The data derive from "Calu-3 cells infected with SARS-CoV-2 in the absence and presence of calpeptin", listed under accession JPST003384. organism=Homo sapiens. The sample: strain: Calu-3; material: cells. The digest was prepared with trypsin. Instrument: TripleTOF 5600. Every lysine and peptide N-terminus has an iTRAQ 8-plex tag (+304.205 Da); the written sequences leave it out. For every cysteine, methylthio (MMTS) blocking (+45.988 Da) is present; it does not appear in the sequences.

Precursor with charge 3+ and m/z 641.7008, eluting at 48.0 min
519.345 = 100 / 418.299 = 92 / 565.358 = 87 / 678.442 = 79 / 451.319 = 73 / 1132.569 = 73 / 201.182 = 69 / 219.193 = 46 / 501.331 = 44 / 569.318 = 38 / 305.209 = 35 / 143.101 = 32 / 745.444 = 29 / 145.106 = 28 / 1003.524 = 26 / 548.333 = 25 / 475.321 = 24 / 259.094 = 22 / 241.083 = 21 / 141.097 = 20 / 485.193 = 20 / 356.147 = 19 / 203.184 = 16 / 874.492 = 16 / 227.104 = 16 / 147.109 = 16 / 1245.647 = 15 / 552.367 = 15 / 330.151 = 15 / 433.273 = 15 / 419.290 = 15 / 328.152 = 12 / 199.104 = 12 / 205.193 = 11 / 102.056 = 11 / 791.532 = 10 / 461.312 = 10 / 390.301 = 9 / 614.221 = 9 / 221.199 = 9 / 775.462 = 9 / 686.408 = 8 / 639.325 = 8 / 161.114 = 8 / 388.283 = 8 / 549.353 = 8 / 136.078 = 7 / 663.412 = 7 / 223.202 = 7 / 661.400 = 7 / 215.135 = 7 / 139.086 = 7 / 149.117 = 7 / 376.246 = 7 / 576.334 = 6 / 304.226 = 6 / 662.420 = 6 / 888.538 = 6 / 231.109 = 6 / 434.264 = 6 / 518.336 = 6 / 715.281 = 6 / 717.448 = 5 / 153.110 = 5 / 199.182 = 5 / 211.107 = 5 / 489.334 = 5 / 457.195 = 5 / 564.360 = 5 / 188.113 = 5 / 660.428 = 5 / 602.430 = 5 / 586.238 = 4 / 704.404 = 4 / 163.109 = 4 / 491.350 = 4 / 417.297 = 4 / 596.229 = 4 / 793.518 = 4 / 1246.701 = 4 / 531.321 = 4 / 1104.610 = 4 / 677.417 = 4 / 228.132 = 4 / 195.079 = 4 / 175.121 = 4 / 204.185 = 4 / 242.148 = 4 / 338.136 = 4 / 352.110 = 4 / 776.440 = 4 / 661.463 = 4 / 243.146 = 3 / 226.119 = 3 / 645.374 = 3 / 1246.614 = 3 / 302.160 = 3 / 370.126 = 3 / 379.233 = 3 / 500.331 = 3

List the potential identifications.
LTPEEEEILNK
Certainty: 99%

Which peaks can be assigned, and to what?
immonium E at 102.056, int(PE) at 227.104, int(EE-H2O) at 241.083, int(EE) at 259.094, int(TPE) at 328.152, int(PEE-H2O) at 338.136, int(PEE) at 356.147, a(1) at 390.301, b(1) at 418.299, y(1) at 451.319, int(TPEE) at 457.195, a(2) at 491.350, b(2)-H2O at 501.331, b(2) at 519.345, y(2)-NH3 at 548.333, y(2) at 565.358, y(3) at 678.442, a(4) at 717.448, b(4) at 745.444, y(4) at 791.532, b(5) at 874.492, b(6) at 1003.524, b(7) at 1132.569, b(8) at 1245.647

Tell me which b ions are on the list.
b1, b2, b4, b5, b6, b7 and b8.